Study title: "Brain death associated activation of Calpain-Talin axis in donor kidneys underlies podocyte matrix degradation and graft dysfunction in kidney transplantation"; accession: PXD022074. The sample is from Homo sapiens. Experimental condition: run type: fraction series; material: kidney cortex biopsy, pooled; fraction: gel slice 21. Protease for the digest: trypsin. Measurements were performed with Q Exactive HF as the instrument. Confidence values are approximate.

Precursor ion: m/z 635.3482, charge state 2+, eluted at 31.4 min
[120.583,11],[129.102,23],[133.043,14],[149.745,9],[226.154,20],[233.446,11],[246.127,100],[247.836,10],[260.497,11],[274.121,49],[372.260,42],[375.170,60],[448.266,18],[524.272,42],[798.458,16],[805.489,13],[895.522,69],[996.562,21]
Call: C(+57.02)LTPPESIPKK
Estimated probability: 0.90
Molecular formula: C56H96N14O17S
Monoisotopic mass: 1268.6799 Da
Precursor error: +1.6 ppm
Explained intensity: 88%
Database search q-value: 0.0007
Neutral mass: 1268.682 Da
Order taken from the database: C1-L2, P5-I8, P9-K11
Fragment assignments:
- 372.260: y3
- 798.458: y7
- 895.522: y8
- 448.266: y8²⁺
- 996.562: y9
- 274.121: b2
- 375.170: b3
- 129.102: y1-H2O
- 133.043: a1
- 246.127: a2
- 226.154: int. PK
- 524.272: int. PPESI